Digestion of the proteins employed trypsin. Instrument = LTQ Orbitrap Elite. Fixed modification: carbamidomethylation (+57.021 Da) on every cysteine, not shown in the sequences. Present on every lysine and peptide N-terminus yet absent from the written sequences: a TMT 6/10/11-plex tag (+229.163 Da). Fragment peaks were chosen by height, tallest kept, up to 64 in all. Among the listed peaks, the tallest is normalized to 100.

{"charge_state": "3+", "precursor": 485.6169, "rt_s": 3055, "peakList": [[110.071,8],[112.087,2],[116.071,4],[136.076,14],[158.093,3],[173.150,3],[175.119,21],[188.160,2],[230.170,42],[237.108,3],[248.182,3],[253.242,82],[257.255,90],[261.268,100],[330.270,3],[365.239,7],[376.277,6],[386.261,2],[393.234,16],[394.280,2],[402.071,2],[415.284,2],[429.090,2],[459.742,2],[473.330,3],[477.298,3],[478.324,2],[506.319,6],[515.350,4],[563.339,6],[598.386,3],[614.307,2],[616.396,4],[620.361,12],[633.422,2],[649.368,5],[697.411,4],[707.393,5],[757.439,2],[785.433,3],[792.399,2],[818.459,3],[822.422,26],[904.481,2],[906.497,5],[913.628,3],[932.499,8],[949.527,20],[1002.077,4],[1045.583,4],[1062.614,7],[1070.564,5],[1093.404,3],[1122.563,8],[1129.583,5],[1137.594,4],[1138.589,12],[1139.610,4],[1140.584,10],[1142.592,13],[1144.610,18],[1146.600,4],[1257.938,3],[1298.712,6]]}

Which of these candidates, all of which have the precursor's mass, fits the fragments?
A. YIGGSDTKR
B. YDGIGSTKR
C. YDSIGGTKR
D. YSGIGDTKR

Answer: A, YIGGSDTKR. b and y ions matched in the spectrum: 10 for A, 5 for B, 5 for C and 6 for D.

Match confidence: very high, 99%
Ion assignments:
- 230.170: cleaved tag
- 822.422: b6
- 175.119: y1
- 949.527: y7
- 393.234: b1
- 136.076: imm Y
- 620.361: b4
- 932.499: y7-NH3
- 365.239: a1
- 1062.614: y8
- 506.319: b2
- 563.339: b3
- 707.393: b5
- 515.350: y2-NH3
- 616.396: y3-NH3
- 1045.583: y8-NH3
- 818.459: y5-NH3
- 158.093: y1-NH3
- 112.087: imm R-NH3
- 633.422: y3
- 478.324: a2